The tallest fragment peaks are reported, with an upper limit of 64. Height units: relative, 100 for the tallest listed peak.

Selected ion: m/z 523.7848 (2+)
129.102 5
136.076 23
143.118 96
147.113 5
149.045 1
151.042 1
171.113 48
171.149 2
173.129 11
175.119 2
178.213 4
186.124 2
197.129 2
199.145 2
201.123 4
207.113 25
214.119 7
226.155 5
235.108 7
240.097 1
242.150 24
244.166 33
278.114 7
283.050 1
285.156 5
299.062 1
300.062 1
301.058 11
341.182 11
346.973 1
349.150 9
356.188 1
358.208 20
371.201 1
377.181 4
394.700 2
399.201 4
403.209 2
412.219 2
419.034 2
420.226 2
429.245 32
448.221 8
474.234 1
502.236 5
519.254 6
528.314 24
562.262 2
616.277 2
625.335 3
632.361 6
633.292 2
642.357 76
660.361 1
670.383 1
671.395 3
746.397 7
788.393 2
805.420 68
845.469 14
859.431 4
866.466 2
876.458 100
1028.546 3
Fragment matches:
  147.113 y1+ +K
  244.166 y2+ +P
  358.208 y3+ +N
  429.245 y4+ +A
  528.314 y5+ +V
  642.357 y6+ +N
  805.420 y7+ +Y
  403.209 y7++
  876.458 y8+ +A
  171.113 b2+ +GI
  242.150 b3+ +A
  519.254 b5+ +YN
  129.102 y1-H2O+
  226.155 y2-H2O+
  341.182 y3-NH3+
  412.219 y4-NH3+
  625.335 y6-NH3+
  788.393 y7-NH3+
  394.700 y7-NH3++
  859.431 y8-NH3+
  143.118 a2+
  186.124 int NV-CO
  207.113 int AY-CO
  214.119 int NV
  235.108 int AY
  278.114 int YN
  285.156 int NVA
  349.150 int AYN
  377.181 int YNV
  399.201 int NVAN
  448.221 int AYNV
  136.076 imm Y
Putative peptide: GIAYNVANPK
Estimated probability: 99%
Modified residues: none; Chemical formula: C47H75N13O14; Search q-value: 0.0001; Neutral mass: 1045.555 Da

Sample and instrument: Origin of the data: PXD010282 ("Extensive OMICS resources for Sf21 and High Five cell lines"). The study's record names Spodoptera frugiperda and Trichoplusia ni. Sample details: strain: High Five; material: cells; extract: tryptic peptides, high pH reversed-phase prefractionated; method: MaxQuant Andromeda peak list, HCD FTMS. Digestion: trypsin. Where isotope peaks gave a fragment's charge, it was converted to its singly charged m/z.